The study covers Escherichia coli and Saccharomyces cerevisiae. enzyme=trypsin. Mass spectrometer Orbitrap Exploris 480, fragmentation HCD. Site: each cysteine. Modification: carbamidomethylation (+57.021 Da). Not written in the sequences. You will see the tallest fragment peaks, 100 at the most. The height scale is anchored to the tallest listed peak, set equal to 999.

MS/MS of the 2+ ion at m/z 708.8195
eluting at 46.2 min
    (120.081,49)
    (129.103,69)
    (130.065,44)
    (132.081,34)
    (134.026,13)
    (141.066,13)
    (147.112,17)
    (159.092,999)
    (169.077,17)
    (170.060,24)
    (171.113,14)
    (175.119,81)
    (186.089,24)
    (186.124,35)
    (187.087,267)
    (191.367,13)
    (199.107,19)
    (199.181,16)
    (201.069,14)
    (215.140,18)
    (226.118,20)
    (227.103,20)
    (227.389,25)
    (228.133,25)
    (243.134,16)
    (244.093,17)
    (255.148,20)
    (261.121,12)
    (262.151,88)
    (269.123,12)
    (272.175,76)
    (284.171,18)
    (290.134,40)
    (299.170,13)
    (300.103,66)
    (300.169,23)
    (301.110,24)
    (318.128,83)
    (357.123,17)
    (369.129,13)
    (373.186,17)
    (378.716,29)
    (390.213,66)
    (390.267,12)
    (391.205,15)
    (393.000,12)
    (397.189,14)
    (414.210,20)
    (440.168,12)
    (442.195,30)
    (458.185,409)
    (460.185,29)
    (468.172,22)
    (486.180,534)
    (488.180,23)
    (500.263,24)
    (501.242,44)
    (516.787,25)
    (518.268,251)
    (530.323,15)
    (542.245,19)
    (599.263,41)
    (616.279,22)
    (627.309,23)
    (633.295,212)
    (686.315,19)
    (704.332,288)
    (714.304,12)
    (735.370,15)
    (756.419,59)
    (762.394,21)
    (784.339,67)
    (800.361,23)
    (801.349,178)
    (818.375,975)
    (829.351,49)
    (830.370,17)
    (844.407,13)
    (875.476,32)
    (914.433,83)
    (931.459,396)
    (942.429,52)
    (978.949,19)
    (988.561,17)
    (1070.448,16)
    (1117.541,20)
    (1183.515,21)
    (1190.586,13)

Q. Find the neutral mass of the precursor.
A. The calculation (m/z − 1.00728) × 2 returns 1415.624 Da.

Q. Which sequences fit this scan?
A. (-17.03)-QGMWLNADQQSR [0.99]

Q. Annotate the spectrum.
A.
ion	m/z
y1	175.12
y2	262.15
y3	390.21
y4	518.27
y5	633.30
y6	704.33
y7	818.38
y8	931.46
y9	1117.54
b3	300.10
b4	486.18
b5	599.26
b7	784.34
y3-NH3	373.19
y4-H2O	500.26
y4-NH3	501.24
y6-H2O	686.32
y7-H2O	800.36
y7-NH3	801.35
y8-NH3	914.43
b4-H2O	468.17
a2	141.07
a4	458.19
NA internal	186.09
LN internal	228.13
DQ internal	244.09
WL-CO internal	272.18
MW-CO internal	290.13
LNA internal	299.17
WL internal	300.17
MW internal	318.13
WLN internal	414.21
Imm-W	159.09